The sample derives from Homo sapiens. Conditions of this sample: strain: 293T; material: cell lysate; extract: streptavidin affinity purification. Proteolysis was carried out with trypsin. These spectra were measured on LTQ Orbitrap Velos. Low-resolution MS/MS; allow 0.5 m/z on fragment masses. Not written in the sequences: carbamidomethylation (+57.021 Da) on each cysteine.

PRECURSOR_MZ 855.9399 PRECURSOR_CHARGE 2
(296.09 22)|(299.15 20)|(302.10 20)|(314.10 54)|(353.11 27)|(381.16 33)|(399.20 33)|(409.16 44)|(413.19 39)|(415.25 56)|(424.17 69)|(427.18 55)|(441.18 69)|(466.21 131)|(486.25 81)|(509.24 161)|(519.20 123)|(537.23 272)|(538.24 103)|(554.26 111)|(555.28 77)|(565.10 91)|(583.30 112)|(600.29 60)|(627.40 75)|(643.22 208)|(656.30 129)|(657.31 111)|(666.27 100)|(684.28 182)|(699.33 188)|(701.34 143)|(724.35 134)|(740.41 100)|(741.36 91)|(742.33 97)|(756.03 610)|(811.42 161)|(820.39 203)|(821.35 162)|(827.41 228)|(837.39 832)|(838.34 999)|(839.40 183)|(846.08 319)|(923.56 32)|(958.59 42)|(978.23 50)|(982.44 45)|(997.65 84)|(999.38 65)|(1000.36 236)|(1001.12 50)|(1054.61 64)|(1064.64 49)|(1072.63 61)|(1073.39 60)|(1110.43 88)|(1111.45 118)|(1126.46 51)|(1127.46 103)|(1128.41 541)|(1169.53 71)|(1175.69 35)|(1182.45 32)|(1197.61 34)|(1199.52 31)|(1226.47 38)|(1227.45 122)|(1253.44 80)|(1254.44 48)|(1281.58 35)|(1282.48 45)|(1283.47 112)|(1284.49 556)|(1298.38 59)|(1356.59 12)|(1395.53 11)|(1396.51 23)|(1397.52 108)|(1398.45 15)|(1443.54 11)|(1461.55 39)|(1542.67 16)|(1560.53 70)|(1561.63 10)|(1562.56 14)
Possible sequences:
#1 EALLGVQEDVDEYVK(+4) (prob. 0.99)
Modified residues: a SILAC label on K15 | Monoisotopic mass: 1709.8662 Da | Bonds covered: 10 of 14 | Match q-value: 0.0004 | Taxon: Homo sapiens | Observed mass: 1709.865 Da | Order taken from the database: E1-A2, E8-D11
Annotation: 413.19 = y3, 1000.36 = y8, 1128.41 = y9, 1227.45 = y10, 1284.49 = y11, 643.22 = y11^2, 1397.52 = y12, 699.33 = y12^2, 756.03 = y13^2, 314.10 = b3, 427.18 = b4, 583.30 = b6, 1169.53 = b11, 1298.38 = b12, 1461.55 = b13, 1560.53 = b14, 982.44 = y8-18, 1110.43 = y9-18, 1111.45 = y9-17, 296.09 = b3-18, 409.16 = b4-18, 466.21 = b5-18, 1281.58 = b12-17, 1443.54 = b13-18, 1542.67 = b14-18, 399.20 = a4, 565.10 = b6-18 or y9^2, 1398.45 = y12+i, 1561.63 = b14+i